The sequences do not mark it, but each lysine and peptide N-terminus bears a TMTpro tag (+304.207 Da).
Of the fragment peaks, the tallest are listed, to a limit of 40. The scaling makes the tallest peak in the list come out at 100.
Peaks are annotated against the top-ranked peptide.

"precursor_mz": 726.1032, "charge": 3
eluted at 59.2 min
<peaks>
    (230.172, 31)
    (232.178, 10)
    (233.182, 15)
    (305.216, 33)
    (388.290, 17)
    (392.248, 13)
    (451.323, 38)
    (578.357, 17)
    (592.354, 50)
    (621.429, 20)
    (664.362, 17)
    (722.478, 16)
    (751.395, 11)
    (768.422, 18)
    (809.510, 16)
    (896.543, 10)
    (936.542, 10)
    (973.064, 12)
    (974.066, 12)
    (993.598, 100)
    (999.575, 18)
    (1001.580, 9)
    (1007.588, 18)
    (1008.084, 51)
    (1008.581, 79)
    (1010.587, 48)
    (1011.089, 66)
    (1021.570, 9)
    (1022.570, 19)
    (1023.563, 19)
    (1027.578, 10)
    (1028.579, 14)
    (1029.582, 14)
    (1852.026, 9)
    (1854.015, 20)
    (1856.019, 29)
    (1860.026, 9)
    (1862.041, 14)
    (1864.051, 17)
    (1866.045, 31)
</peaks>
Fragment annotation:
ion	m/z
y1	451.32
y3	621.43
y4	722.48
y5	809.51
y6	896.54
y7	993.60
b1	392.25
b4	664.36
b5	751.40
b6++	592.35
intact tag	305.22
Likeliest peptide: SGTNSKPSSTGLK
P(correct): 99%
Modifications: only the fixed ones; Elemental formula: C75[13C]21H165N19[15N]6O30; Mass error: +9.0 ppm; Share of listed intensity explained: 34%; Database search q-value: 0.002; Source protein: Ras-related protein Rab-13 (Rab13, Q9DD03); Protein positions: 178-190; Taxon: Mus musculus

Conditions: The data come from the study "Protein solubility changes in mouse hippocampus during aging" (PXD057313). The biological material was derived from Mus musculus. Protease: trypsin. MS2 spectra: HCD, acquired on Orbitrap Exploris 480.